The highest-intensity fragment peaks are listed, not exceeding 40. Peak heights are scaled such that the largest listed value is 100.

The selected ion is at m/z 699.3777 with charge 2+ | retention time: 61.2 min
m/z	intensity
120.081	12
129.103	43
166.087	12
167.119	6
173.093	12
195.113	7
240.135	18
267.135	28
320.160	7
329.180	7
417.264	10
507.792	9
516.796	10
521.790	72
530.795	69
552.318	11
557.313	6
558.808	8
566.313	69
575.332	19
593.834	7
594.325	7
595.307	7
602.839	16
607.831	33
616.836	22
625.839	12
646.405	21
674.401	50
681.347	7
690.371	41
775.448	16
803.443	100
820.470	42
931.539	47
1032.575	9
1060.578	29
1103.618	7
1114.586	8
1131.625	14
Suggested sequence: RFLGTVEKEATF [0.99]
Calculated mass: 1396.7351 Da
Share of listed intensity explained: 76%
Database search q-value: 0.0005
Protein match: Cold shock domain-containing protein E1 (CSDE1, O75534)
Residues: 427-438
Protein's organism: Homo sapiens
Fragment matches: 120.081 (immonium F) | 166.087 (y1) | 173.093 (AT internal) | 267.135 (y2) | 320.160 (y3-H2O) | 417.264 (b3) | 521.790 (b9-H2O^2) | 530.795 (b9^2) | 566.313 (b10^2) | 575.332 (b5) | 595.307 (y5) | 607.831 (b11-H2O^2) | 616.836 (b11^2) | 646.405 (a6) | 674.401 (b6) | 690.371 (precursor-H2O^2) | 775.448 (a7) | 803.443 (b7) | 931.539 (b8) | 1060.578 (b9) | 1103.618 (a10) | 1114.586 (b10-NH3) | 1131.625 (b10)

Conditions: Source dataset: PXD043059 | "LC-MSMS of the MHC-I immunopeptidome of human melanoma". Source organism: Homo sapiens. Sample details: extract: MHC class I immunoprecipitated peptides. Digestion protocol: none (no protease). Instrument used: orbitrap.